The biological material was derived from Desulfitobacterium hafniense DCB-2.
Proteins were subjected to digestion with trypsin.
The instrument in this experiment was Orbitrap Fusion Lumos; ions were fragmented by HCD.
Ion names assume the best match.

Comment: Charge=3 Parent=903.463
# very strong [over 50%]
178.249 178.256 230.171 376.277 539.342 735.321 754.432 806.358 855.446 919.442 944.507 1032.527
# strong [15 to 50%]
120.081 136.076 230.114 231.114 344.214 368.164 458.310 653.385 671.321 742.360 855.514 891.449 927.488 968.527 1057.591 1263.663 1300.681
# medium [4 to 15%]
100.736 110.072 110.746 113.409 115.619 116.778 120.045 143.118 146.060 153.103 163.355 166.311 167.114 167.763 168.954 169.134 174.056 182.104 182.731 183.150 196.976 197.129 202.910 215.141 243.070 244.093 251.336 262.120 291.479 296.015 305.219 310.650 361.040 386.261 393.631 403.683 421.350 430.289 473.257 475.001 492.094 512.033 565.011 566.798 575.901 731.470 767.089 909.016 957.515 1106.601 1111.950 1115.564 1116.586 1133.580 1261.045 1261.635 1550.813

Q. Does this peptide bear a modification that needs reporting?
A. Yep: a TMT 6/10/11-plex tag on the N-terminus, oxidation on M3, oxidation to kynurenine on W14 and a TMT 6/10/11-plex tag on K18.

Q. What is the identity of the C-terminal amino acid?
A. Lysine, K.

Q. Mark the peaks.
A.
919.442 → b6
806.358 → b5
376.277 → y1
230.171 → whole tag
735.321 → b4
539.342 → y2
754.432 → y4
1032.527 → b7
855.446 → b6-CH4SO
944.507 → y5
742.360 → b5-CH4SO
653.385 → y3
671.321 → b4-CH4SO
230.114 → TQ internal
968.527 → b7-CH4SO
120.081 → Imm-F
891.449 → a6
136.076 → Imm-Y
927.488 → y5-NH3
1057.591 → y6
1300.681 → y8
344.214 → b1
244.093 → NE internal
473.257 → b2
1133.580 → b8
1115.564 → b8-H2O
262.120 → FN internal
1261.635 → b9
197.129 → IT-H2O internal
215.141 → IT internal

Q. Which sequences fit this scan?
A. (+229.16)-NEM(+15.99)DALITQFNEIW(+3.99)TNYK(+229.16) (prob. 0.90)

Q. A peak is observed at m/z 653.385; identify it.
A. The ion y3 accounts for m/z 653.385: the last 3 residues (NYK), charge 1+.

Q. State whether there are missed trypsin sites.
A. There are none.

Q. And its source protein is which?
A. Methyl-accepting chemotaxis sensory transducer (Dhaf_1610, B8FPD3), residues 88 to 105.